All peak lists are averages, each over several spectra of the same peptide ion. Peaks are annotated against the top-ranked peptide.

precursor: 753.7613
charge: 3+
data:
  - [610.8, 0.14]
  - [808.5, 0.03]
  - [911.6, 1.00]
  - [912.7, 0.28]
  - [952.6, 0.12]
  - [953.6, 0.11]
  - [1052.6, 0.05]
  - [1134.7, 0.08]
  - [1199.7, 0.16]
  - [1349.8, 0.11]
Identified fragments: 911.6 = y5, 610.8 = b9^2, 912.7 = y5+i
Call: (+304.21)-ITEEGVTVSQPYSLK(+304.21) (0.60)

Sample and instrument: The sample originates from Arabidopsis thaliana. The method of fragmentation was CID. Expect fragment mass errors of up to 0.5 m/z.